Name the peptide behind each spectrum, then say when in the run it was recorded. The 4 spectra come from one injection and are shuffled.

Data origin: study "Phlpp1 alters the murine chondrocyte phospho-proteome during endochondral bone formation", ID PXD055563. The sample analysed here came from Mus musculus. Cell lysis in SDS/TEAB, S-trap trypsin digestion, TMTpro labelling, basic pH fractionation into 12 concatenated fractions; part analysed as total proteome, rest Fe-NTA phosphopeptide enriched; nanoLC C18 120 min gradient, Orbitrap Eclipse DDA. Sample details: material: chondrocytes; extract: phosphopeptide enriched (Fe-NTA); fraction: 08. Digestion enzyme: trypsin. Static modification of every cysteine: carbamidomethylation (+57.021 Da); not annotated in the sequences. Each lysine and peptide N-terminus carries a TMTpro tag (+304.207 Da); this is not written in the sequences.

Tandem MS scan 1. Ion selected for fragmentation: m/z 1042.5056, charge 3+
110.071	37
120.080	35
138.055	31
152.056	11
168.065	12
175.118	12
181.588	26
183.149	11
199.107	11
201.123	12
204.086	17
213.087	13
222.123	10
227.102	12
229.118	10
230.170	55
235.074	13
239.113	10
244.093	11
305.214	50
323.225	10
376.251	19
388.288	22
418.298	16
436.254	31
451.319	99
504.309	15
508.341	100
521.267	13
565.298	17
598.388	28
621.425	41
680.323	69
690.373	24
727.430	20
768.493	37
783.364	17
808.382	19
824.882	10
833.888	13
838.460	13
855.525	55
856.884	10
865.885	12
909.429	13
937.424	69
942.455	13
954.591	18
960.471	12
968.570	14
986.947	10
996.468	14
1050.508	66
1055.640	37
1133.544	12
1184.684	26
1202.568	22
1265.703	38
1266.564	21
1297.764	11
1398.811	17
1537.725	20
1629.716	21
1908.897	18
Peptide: MEDQELM(ox)S(ph)PEHTLETVSFLGK
Posterior probability: 99%
Assigned peaks: y2 (508.341), y1 (451.319), b5 (937.424), b3 (680.323), b6 (1050.508), y5 (855.525), cleaved tag (305.214), y3 (621.425), imm. H (110.071), y7 (1055.640), y4 (768.493), imm. F (120.080), b1 (436.254), y8 (1184.684), b8-98 (1266.564), b11-98 (1629.716), b4 (808.382), y6 (954.591), b2 (565.298), y10 (1398.811), a5 (909.429), b7-64 (1133.544), b12-98^2 (865.885), internal-PE (227.102), internal-TV (201.123), internal-PE-28 (199.107), y9 (1297.764), internal-DQ (244.093), internal-HT (239.113), b14-98^2 (986.947)
Elution time: 110.4 minutes

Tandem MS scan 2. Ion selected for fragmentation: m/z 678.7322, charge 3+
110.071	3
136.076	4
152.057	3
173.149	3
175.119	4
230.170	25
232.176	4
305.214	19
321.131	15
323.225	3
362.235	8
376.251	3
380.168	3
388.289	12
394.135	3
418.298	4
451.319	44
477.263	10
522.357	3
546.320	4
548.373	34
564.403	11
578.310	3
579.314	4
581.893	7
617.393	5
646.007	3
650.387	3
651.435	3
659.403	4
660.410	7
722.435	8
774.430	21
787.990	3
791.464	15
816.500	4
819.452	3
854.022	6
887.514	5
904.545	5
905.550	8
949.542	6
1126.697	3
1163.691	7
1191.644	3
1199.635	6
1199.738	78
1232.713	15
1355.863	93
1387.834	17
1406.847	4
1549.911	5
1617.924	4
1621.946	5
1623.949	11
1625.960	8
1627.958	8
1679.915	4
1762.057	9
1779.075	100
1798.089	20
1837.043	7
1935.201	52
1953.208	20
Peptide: GPSLDIKS(ph)PK
Posterior probability: 99%
Assigned peaks: y1 (451.319), y2 (548.373), b5 (774.430), cleaved tag (305.214), b1 (362.235), y5-98^2 (581.893), b7^2 (660.410), y3-98 (617.393), b6 (887.514), b4 (659.403), b3 (546.320), y9-98^2 (787.990)
Elution time: 77.6 minutes

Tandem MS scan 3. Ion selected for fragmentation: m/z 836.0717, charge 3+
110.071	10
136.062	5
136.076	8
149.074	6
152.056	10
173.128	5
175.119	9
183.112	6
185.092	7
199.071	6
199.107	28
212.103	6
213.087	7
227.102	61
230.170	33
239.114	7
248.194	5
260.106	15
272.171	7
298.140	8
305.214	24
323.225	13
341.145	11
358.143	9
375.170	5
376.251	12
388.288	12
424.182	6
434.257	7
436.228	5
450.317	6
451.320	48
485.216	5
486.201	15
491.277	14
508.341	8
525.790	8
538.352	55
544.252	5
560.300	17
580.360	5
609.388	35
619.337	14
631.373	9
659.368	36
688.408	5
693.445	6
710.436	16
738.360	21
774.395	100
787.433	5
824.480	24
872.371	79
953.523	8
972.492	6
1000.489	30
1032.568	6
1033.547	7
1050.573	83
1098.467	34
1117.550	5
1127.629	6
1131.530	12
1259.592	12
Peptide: ADS(ph)VDPEMQVPENTASK
Posterior probability: 99%
Assigned peaks: b5-98 (774.395), y7 (1050.573), b5 (872.371), internal-PE (227.102), y2 (538.352), y1 (451.320), b4-98 (659.368), y3 (609.388), b7 (1098.467), b7-98 (1000.489), internal-PE-28 (199.107), cleaved tag (305.214), y5 (824.480), b3-98 (560.300), y4 (710.436), internal-MQ (260.106), internal-PEMQ (486.201), b2 (491.277), b9-98 (1259.592), b8-98 (1131.530), b1 (376.251), internal-PEN (341.145), internal-PEM (358.143), y6 (953.523), y7^2 (525.790), internal-DP-28 (185.092), internal-DP (213.087), y7-17 (1033.547), y7-18 (1032.568)
Elution time: 74.4 minutes

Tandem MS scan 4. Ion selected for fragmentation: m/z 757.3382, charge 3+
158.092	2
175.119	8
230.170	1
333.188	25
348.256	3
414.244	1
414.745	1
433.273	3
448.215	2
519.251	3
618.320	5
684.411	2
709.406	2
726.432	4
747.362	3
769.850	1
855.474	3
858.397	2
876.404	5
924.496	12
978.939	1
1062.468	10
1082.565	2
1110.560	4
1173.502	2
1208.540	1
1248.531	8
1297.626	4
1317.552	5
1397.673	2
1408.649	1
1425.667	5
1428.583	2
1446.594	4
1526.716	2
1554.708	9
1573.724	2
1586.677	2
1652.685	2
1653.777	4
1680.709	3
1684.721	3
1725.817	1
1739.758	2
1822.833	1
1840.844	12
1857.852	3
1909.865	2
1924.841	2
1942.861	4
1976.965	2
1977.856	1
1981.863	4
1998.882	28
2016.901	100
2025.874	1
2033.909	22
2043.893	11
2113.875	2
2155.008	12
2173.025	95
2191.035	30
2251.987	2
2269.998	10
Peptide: QHRES(ph)GEGEEEVADSAR
Posterior probability: 99%
Assigned peaks: y3 (333.188), b5-98 (924.496), precursor (2269.998), y10 (1062.468), b11-98 (1554.708), y12 (1248.531), y1 (175.119), b10-98 (1425.667), y13-98 (1317.552), y6 (618.320), y8 (876.404), b12-98 (1653.777), y14-98 (1446.594), b3 (726.432), b7-98 (1110.560), y7 (747.362), b1 (433.273), y5 (519.251), b4 (855.474), b3-17 (709.406), y16-98 (1739.758), b11 (1652.685), y1-17 (158.092), y8-18 (858.397), y4 (448.215), y11-18 (1173.502), b7 (1208.540)
Elution time: 29.2 minutes